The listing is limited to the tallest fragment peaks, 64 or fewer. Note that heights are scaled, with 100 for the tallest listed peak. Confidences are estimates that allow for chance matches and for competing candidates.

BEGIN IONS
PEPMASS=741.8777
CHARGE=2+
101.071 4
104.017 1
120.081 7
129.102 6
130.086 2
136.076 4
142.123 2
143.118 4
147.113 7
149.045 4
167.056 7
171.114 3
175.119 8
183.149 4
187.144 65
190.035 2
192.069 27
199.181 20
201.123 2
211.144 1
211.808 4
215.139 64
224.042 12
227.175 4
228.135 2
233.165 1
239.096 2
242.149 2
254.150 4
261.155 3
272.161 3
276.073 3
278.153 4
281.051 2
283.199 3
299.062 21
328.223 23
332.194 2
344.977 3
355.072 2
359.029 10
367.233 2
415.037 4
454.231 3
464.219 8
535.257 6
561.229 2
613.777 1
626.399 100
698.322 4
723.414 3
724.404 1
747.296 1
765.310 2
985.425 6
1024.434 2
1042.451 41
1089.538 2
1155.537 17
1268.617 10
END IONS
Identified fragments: 147.113 is y1 +K | 278.153 is y2 +M | 464.219 is y4 +GE | 535.257 is y5 +A | 698.322 is y6 +Y | 985.425 is y9 +GTE | 1042.451 is y10 +G | 1155.537 is y11 +I | 1268.617 is y12 +L | 215.139 is b2 +TI | 328.223 is b3 +L | 129.102 is y1-H2O | 130.086 is y1-NH3 | 1024.434 is y10-H2O | 187.144 is a2 | 143.118 is internal-IG-CO | 171.114 is internal-IG | 199.181 is internal-IL-CO | 227.175 is internal-IL | 228.135 is internal-IGG | 136.076 is Y immonium
Candidate sequences: {"TILIGGTEYAGEMK": 0.99}
Mods: none; Calculated monoisotopic mass: 1481.7436 Da; Precursor mass error: -1.8 ppm; Explained intensity: 53%; Bond coverage: 9 of 13; Taxon: Bacillus subtilis; Neutral mass: 1481.741 Da; Residues the ladder does not order: T1-I2, G6-E8, G11-E12

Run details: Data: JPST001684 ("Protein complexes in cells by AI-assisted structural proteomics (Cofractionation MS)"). The biological material was derived from Bacillus subtilis subsp. subtilis str. 168. Recorded for this sample: strain: 168. Proteins were subjected to digestion with trypsin. The mass spectrometer was Q Exactive.